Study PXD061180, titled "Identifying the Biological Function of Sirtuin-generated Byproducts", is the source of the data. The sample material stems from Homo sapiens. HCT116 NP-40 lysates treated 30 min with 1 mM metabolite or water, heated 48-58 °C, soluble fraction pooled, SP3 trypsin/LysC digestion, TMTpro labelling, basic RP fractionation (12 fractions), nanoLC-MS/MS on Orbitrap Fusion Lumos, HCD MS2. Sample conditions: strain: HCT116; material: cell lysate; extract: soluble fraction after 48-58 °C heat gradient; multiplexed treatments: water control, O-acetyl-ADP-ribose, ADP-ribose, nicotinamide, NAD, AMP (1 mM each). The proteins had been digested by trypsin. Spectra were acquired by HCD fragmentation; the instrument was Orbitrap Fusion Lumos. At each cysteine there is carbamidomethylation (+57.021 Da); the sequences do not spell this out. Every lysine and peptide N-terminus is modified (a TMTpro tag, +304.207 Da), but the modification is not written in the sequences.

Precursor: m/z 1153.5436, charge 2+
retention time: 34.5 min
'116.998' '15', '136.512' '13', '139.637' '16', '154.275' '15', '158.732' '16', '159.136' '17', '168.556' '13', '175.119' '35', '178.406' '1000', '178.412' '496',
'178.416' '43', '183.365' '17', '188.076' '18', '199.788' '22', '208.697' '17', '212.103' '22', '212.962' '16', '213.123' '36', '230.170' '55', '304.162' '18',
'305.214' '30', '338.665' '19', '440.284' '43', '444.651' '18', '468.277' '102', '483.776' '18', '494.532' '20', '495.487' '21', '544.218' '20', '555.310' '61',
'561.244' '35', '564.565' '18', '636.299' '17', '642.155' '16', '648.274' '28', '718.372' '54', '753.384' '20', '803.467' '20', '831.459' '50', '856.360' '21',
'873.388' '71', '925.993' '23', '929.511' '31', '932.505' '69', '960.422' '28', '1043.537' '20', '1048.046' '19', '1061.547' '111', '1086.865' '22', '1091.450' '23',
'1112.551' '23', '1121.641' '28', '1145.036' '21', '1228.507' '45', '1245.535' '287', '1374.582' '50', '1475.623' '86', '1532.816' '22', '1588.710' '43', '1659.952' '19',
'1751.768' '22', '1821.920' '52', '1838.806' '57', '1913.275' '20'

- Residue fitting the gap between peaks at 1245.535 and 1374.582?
  A gap of 129.047 fits glutamate (E), residue mass 129.043.

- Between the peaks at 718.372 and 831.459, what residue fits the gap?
  Spacing 113.087 -> leucine or isoleucine (L/I), residue mass 113.084.

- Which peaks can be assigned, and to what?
  175.119 y1 +R; 304.162 y2 +E; 561.244 y4 +PC; 648.274 y5 +S; 873.388 y7 +PQ; 960.422 y8 +S; 1091.450 y9 +M; 1245.535 y11 +PG; 1374.582 y12 +E; 1475.623 y13 +T; 1588.710 y14 +L; 1751.768 y15 +Y; 1838.806 y16 +S; 468.277 b1 +Y; 555.310 b2 +S; 718.372 b3 +Y; 831.459 b4 +L; 932.505 b5 +T; 1061.547 b6 +E; 544.218 y4-NH3; 856.360 y7-NH3; 1228.507 y11-NH3; 1043.537 b6-H2O; 440.284 a1; 803.467 a4; 1145.036 prec-NH3^2; 305.214 whole tag

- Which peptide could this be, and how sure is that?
  YSYLTEPGMSPQSPCER
Est. probability: 99%

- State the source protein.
  Isoform 2 of Ankyrin-3 (ANK3, Q12955-4), residues 1461 to 1477 (not unique: other genes encoding it, 2).

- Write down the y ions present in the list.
  y1, y2, y4, y5, y7, y8, y9, y11, y12, y13, y14, y15 and y16.

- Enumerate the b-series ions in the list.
  b1, b2, b3, b4, b5 and b6.